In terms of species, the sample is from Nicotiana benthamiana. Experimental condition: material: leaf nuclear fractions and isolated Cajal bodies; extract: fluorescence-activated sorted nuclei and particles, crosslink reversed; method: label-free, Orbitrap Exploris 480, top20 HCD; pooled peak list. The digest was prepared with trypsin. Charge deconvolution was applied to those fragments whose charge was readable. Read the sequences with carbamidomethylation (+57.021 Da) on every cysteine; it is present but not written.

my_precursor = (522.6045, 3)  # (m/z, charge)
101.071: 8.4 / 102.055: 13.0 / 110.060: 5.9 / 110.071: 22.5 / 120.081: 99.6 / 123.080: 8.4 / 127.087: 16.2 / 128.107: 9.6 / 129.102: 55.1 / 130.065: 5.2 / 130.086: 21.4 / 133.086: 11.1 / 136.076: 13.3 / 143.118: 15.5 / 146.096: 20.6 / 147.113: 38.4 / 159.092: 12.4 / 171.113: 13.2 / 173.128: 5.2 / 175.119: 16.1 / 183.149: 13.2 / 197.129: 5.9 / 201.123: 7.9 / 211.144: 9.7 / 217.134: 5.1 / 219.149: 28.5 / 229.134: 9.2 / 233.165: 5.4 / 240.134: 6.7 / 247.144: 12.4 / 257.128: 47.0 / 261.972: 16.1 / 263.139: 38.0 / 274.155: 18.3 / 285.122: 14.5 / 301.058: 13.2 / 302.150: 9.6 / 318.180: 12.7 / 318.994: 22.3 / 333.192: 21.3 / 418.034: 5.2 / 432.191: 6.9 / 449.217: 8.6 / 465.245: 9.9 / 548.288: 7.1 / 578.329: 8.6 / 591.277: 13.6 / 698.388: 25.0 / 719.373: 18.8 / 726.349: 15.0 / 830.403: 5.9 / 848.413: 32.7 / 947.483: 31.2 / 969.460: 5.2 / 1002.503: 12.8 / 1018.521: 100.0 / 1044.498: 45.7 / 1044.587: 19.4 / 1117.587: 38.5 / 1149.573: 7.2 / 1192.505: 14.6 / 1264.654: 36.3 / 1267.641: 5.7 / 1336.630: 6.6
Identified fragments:
  1018.52 y8
  120.08 immonium F
  129.10 y1-18
  1117.59 y9
  147.11 y1
  1264.65 y10
  848.41 y6
  947.48 y7
  219.15 FV-28 internal
  130.09 y1-17
  333.19 y2
  719.37 y5
  274.16 a2
  127.09 a1
  143.12 VA-28 internal
  285.12 b2-17
  591.28 y4
  171.11 VA internal
  102.06 immonium E
  318.18 FVA internal
  159.09 immonium W
  247.14 FV internal
  302.15 b2
  449.22 b3
  101.07 immonium Q
  548.29 b4
  432.19 b3-17
  830.40 b7-17
Sequence: [Delta:H(2)C(2)]-QFFVAVEKEEWK (prob. 0.70)
Observed mass: 1564.792 Da